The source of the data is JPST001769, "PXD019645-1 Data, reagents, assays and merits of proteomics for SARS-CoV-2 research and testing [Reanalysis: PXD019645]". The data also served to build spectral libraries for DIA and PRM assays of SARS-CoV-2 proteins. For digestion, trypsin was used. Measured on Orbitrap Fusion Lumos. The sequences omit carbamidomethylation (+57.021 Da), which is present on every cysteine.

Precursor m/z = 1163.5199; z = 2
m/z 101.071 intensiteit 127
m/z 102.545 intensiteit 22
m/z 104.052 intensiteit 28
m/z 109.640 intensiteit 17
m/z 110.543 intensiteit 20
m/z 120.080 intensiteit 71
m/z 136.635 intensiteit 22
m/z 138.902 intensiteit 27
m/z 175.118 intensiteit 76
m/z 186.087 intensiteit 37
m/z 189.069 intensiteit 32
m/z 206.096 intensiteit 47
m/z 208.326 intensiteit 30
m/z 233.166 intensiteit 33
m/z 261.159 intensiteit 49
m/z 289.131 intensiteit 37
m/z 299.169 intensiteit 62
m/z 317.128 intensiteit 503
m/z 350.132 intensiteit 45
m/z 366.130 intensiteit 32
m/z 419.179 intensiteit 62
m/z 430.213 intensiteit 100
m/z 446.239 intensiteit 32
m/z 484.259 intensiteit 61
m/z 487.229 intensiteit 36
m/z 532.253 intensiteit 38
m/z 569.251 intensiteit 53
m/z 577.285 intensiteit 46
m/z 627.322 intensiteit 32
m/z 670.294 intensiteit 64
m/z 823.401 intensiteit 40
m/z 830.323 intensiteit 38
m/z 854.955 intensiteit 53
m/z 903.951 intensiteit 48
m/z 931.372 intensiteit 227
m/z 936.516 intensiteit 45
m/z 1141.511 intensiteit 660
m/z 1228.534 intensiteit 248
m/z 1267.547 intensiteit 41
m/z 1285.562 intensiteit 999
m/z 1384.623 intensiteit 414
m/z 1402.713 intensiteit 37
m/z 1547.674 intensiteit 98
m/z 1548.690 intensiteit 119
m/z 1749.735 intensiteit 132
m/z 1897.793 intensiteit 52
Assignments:
- 175.118: y1+ +R
- 569.251: y4+ +CFS
- 670.294: y5+ +T
- 830.323: y6+ +C
- 931.372: y7+ +T
- 1141.511: y9+ +PI
- 1228.534: y10+ +S
- 1285.562: y11+ +G
- 1384.623: y12+ +V
- 1547.674: y13+ +Y
- 1749.735: y15+ +SD
- 189.069: b2+ +MG
- 317.128: b3+ +Q
- 430.213: b4+ +L
- 577.285: b5+ +F
- 1267.547: y11-H2O+
- 289.131: a3+
- 186.087: int. GQ
- 261.159: int. LF
- 299.169: int. GQL
- 350.132: int. FSD
- 366.130: int. SDY
- 446.239: int. GQLF
- 101.071: imm Q
- 104.052: imm M
- 120.080: imm F
- 1548.690: y13+ isotope
Proposed sequence: MGQLFSDYVGSPITCTCFSR, 0.99
Modified residues: only the fixed ones; Formula: C100H152N26O32S3; Precursor mass error: +1.0 ppm; Explained intensity: 86%; Backbone bonds with an ion: 14 of 19; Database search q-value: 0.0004; Measured neutral mass: 2325.025 Da